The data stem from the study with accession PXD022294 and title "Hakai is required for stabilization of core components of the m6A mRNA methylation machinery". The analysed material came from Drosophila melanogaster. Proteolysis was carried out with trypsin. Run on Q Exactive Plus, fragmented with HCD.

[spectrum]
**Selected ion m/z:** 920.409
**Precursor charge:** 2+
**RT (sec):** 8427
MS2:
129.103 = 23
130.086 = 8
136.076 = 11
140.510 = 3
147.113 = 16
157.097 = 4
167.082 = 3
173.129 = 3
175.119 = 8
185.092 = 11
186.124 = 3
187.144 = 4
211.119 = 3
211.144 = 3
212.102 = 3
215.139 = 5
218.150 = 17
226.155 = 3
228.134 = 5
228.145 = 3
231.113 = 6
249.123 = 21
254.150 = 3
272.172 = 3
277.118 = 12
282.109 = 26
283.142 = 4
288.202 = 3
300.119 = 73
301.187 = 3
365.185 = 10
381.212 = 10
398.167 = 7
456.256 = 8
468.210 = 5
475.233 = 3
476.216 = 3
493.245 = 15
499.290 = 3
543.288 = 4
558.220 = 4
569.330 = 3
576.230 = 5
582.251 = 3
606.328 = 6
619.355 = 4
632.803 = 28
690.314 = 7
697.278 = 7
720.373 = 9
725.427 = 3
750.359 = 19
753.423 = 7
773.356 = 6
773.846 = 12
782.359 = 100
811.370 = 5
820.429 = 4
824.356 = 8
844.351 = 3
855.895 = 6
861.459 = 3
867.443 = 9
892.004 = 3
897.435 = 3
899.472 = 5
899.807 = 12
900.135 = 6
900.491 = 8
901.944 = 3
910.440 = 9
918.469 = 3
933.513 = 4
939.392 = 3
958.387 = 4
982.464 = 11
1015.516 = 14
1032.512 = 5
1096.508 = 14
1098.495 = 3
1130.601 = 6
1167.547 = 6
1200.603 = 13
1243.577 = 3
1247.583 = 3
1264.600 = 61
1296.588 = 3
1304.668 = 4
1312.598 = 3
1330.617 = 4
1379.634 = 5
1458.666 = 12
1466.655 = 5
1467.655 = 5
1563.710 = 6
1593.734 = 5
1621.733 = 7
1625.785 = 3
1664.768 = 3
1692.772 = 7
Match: EFPSDPANDFNIQM[+15.9949]AK
ID confidence: highly likely, 90%
Theoretical neutral mass: 1838.8145 Da
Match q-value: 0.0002
From protein: Ubiquitin carboxyl-terminal hydrolase (Usp5, Q9VZU7)
Location: 371-386
Organism: Drosophila melanogaster
Precursor neutral mass: 1838.803 Da
Fragment ions: 782.359 = y14(2+) | 300.119 = internal PSD | 1264.600 = y11 | 632.803 = y11(2+) | 282.109 = internal PSD-18 | 129.103 = y1-18 | 249.123 = a2 | 750.359 = y14-64(2+) | 218.150 = y2 | 147.113 = y1 | 493.245 = y4 | 1096.508 = y9 | 1200.603 = y11-64 | 773.846 = y14-17(2+) | 277.118 = b2 | 982.464 = y8 | 185.092 = internal PS | 365.185 = y3 | 720.373 = y6 | 867.443 = y7 | 130.086 = y1-17 | 1692.772 = y15-18 | 398.167 = internal DPAN | 690.314 = y12(2+) | 1563.710 = y14 | 606.328 = y5 | 773.356 = y14-18(2+) | 855.895 = y15(2+) | 1167.547 = y10 | 1467.655 = y13 iso1 | 1379.634 = y12 | 1466.655 = y13 | 228.134 = internal NI | 1032.512 = y9-64 | 468.210 = internal PSDPA | 576.230 = b5 | 558.220 = b5-18 | 283.142 = internal PAN | 157.097 = internal PS-28 | 475.233 = y4-18 | 1247.583 = y11-17 | 476.216 = y4-17 | 918.469 = y8-64 | 167.082 = internal PS-18 | 301.187 = y3-64 | 582.251 = internal PSDPAN